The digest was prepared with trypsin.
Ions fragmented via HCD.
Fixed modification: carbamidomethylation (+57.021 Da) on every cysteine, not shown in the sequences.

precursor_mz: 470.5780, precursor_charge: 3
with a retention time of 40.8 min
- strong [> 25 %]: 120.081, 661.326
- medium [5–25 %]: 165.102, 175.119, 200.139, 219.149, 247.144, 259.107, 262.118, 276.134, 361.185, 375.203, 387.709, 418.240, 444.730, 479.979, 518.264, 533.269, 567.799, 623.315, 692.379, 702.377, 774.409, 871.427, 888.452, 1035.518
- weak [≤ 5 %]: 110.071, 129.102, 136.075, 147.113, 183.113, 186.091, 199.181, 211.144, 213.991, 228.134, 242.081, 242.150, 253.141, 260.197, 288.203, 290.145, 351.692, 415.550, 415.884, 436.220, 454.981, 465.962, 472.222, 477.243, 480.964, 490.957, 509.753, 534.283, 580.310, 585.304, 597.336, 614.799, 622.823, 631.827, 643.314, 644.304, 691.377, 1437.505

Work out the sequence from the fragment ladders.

Precursor record: m/z 470.5780 | charge 3+ | neutral mass 1408.712 Da.

y series, C-terminal residue first, counted from water plus a proton (19.018):
y1 175.119: +156.101 = R
y2 290.145: +115.026 = D
y3 418.240: +128.095 = K
y4 533.269: +115.029 = D
y5 661.326: +128.057 = Q
y6 774.409: +113.083 = L/I
y7 888.452: +114.043 = N
y8 1035.518: +147.066 = F
From the last y ion to the whole peptide (MH+): 374.20 = an unresolved gap

The b ions, taken from the N-terminus, build up from a proton (1.007):
b2 276.134: +275.127 = a gap that could be F + Q, or K + M(+15.99)
b3 375.203: +99.069 = V

That gives <275.127>VFNLQDKDR; these steps do not settle the rest. I and L are not distinguished.

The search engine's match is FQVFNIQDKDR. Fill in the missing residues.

The gap of 275.127 is FQ, calculated 275.127.
The whole peptide comes to 1408.710 Da, against 1408.712 measured.

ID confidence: 99%
Fragment ions: 120.081 is imm. F; 175.119 is y1; 200.139 is int QV-CO; 219.149 is int VF-CO; 228.134 is int QV; 242.150 is int IQ; 247.144 is int VF; 259.107 is b2-NH3; 262.118 is int FN; 276.134 is b2; 290.145 is y2; 361.185 is int VFN; 375.203 is b3; 387.709 is y6++; 418.240 is y3; 436.220 is y7-NH3++; 444.730 is y7++; 509.753 is y8-NH3++; 518.264 is y8++; 533.269 is y4; 567.799 is y9++; 622.823 is y10-H2O++; 623.315 is y10-NH3++; 631.827 is y10++; 643.314 is y5-H2O; 644.304 is y5-NH3; 661.326 is y5; 774.409 is y6; 871.427 is y7-NH3; 888.452 is y7; 1035.518 is y8